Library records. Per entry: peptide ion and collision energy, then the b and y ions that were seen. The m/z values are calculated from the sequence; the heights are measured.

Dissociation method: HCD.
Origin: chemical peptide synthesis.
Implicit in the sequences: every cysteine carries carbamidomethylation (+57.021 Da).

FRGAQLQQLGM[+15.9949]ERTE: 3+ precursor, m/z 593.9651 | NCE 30
148.060 : 0.18 "y(1)"
249.108 : 0.03 "y(2)"
280.651 : 0.14 "b(5)++"
304.177 : 0.03 "b(2)"
337.193 : 0.18 "b(6)++"
341.147 : 0.03 "y(5)++"
369.658 : 0.04 "y(6)++"
401.222 : 0.20 "b(7)++"
405.209 : 0.09 "y(3)"
426.200 : 0.08 "y(7)++"
432.235 : 0.08 "b(4)"
465.251 : 0.22 "b(8)++"
521.793 : 0.07 "b(9)++"
534.252 : 0.13 "y(4)"
560.294 : 0.62 "b(5)"
673.378 : 0.47 "b(6)"
681.287 : 0.10 "y(5)"
688.343 : 0.06 "b(12)++"
738.309 : 1.00 "y(6)"
766.394 : 0.04 "b(13)++"
801.437 : 0.35 "b(7)"
816.917 : 0.02 "b(14)++"
851.393 : 0.40 "y(7)"
929.495 : 0.28 "b(8)"
979.451 : 0.25 "y(8)"
1042.579 : 0.02 "b(9)"
1107.510 : 0.03 "y(9)"

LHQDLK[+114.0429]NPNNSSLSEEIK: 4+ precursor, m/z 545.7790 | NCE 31
147.113 : 0.15 "y(1)"
247.622 : 0.02 "b(4)++"
251.150 : 0.28 "b(2)"
260.197 : 0.15 "y(2)"
303.161 : 0.05 "y(5)++"
304.164 : 0.01 "b(5)++"
359.703 : 0.03 "y(6)++"
379.209 : 0.08 "b(3)"
389.239 : 0.08 "y(3)"
425.233 : 0.13 "b(6)++"
430.218 : 0.03 "b(10)+++"
482.254 : 0.11 "b(7)++"
494.236 : 0.25 "b(4)"
503.756 : 0.02 "y(9)++"
518.282 : 0.14 "y(4)"
530.780 : 0.04 "b(8)++"
587.802 : 0.12 "b(9)++"
601.302 : 0.02 "y(15)+++"
605.314 : 1.00 "y(5)"
607.320 : 0.30 "b(5)"
609.304 : 0.07 "y(11)++"
644.823 : 0.14 "b(10)++"
666.326 : 0.04 "y(12)++"
688.339 : 0.09 "b(11)++"
718.398 : 0.45 "y(6)"
731.855 : 0.10 "b(12)++"
788.397 : 0.03 "b(13)++"
805.430 : 0.32 "y(7)"
849.458 : 0.08 "b(6)"
892.462 : 0.07 "y(8)"
963.501 : 0.08 "b(7)"
1006.505 : 0.03 "y(9)"

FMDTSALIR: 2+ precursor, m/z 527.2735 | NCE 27
175.119 : 0.04 "y(1)"
279.116 : 0.17 "b(2)"
288.203 : 0.02 "y(2)"
394.143 : 0.08 "b(3)"
401.287 : 0.04 "y(3)"
453.739 : 0.02 "y(8)++"
472.324 : 0.07 "y(4)"
495.191 : 0.02 "b(4)"
559.356 : 0.15 "y(5)"
660.404 : 0.22 "y(6)"
775.431 : 1.00 "y(7)"
906.471 : 0.15 "y(8)"

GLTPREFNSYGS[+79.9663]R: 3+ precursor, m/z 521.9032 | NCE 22
171.113 : 0.29 "b(2)"
175.119 : 0.03 "y(1)"
272.160 : 0.30 "b(3)"
281.605 : 0.03 "y(4)++"
325.121 : 0.04 "y(5)++"
399.139 : 0.07 "y(3)"
458.238 : 0.05 "b(8)++"
501.754 : 0.03 "b(9)++"
562.202 : 0.11 "y(4)"
646.775 : 1.00 "y(10)++"
697.298 : 0.86 "y(11)++"
763.277 : 0.03 "y(6)"
801.425 : 0.03 "b(7)"
915.468 : 0.03 "b(8)"